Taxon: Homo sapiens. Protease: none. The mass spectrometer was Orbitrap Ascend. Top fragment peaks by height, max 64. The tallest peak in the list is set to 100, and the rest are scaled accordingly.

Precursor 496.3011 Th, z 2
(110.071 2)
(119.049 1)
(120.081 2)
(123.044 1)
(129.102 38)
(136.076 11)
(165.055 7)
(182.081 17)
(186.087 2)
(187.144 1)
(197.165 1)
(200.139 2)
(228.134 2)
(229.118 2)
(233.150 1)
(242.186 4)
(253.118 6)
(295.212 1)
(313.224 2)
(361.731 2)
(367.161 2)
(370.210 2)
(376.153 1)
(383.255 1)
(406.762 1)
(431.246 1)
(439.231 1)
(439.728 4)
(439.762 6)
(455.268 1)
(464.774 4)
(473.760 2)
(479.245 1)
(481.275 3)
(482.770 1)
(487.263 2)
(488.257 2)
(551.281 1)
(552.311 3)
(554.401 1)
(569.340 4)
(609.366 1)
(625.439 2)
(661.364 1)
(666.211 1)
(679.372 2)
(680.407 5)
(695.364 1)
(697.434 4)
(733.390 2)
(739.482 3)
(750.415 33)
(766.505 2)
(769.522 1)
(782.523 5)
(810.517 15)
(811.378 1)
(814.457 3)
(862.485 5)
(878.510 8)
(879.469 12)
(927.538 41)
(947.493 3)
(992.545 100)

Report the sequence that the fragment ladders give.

Precursor m/z 496.3011 at 2+ works out to 990.588 Da neutral mass.

y series | from C-terminus | start H2O + H+ (19.018):
y1 182.081: +163.063 = Y
y2 253.118: +71.037 = A
y3 367.161: +114.043 = N
y5 551.281: +184.120 = possibly A + L/I (order not shown)
y6 679.372: +128.091 = K
y7 750.415: +71.043 = A
y8 878.510: +128.095 = K
Final y -> MH+: 113.08 = L/I

The b series is read from the N-terminus and starts from a proton (1.007):
b2 242.186: +241.179 = possibly K + L/I (order not shown)
b3 313.224: +71.038 = A
b5 554.401: +241.177 = possibly K + L/I (order not shown)
b6 625.439: +71.038 = A
b7 739.482: +114.043 = N
b8 810.517: +71.035 = A
Subtract the last b ion from the whole peptide (MH+, less water): 163.07 = Y

Between the cleavages of b 554.401 and y 551.281, by the precursor mass: 113.08 = L/I

The matching sequence is IKAKIANAY, which has a calculated mass of 990.586 Da. These steps cannot tell L from I.

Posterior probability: 0.99
Assignments:
136.076  immonium Y
182.081  y1
242.186  b2
253.118  y2
295.212  b3-H2O
313.224  b3
361.731  b7-NH3^2
367.161  y3
370.210  int. IANA
431.246  y8-NH3^2
439.762  y8^2
551.281  y5
554.401  b5
625.439  b6
679.372  y6
733.390  y7-NH3
739.482  b7
750.415  y7
782.523  a8
810.517  b8
878.510  y8